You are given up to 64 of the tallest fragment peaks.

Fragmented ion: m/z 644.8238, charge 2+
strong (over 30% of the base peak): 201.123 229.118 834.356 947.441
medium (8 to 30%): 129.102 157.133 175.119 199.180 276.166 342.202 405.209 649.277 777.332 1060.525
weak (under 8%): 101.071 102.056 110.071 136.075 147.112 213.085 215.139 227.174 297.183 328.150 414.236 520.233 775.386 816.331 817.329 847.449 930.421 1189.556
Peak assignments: 175.119 [y1 +R], 276.166 [y2 +T], 405.209 [y3 +E], 520.233 [y4 +D], 649.277 [y5 +E], 777.332 [y6 +Q], 834.356 [y7 +G], 947.441 [y8 +L], 1060.525 [y9 +I], 1189.556 [y10 +E], 229.118 [b2 +VE], 342.202 [b3 +I], 817.329 [y7-NH3], 930.421 [y8-NH3], 201.123 [a2], 199.180 [internal IL-CO], 227.174 [internal IL], 101.071 [immonium Q], 102.056 [immonium E]
Ranked matches:
1. VEILGQEDETR 0.99
Mods: none
Chemical formula: C53H89N15O22
Calculated mass: 1287.6307 Da
Backbone bonds with an ion: 10 of 10
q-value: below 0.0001
From protein: Retrograde regulation protein 2 (RTG2, P32608)
Location: 129-139
Organism: Saccharomyces cerevisiae
Order taken from the database: none

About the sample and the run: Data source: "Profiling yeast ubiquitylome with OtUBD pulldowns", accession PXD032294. Sample source (organism): Saccharomyces cerevisiae. Enzyme: trypsin. Data acquired on Q Exactive.